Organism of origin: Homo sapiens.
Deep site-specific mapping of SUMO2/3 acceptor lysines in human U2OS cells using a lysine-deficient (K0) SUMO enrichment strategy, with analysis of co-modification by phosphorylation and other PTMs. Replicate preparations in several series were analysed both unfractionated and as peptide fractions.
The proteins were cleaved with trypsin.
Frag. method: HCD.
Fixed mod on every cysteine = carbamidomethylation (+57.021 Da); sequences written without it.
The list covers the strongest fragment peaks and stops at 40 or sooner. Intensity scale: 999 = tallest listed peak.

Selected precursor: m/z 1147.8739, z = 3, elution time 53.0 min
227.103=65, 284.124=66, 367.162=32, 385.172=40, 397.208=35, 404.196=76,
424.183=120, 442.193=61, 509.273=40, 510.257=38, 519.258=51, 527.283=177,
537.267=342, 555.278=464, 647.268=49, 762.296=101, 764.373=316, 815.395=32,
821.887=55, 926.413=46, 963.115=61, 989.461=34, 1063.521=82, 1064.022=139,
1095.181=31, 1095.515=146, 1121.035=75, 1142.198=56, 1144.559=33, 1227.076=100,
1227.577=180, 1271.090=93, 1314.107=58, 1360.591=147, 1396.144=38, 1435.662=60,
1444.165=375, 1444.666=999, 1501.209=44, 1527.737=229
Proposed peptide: TGPEGLPYSSPDN[Deamidated]GEAILDPSQAPRPFNEPCK
P(correct): 0.90
Modified residues: deamidation on N13
Error: +4.9 ppm
Organism: Homo sapiens
Labelled peaks:
227.103	int. PE
284.124	int. GPE
367.162	b4-H2O
385.172	b4
397.208	int. PEGL
404.196	y3
424.183	b5-H2O
442.193	b5
527.283	a6
537.267	b6-H2O
555.278	b6
647.268	int. PYSSPD
764.373	y13^2+
815.395	b8
821.887	y14^2+
989.461	b10
1063.521	y19^2+
1064.022	y19^2+ M+1
1095.181	y30^3+
1121.035	y20^2+
1142.198	prec-NH3^3+
1144.559	y9
1227.076	y22^2+
1227.577	y22^2+ M+1
1314.107	y24^2+
1435.662	y26-NH3^2+
1444.165	y26^2+
1444.666	y26^2+ M+1
1527.737	y13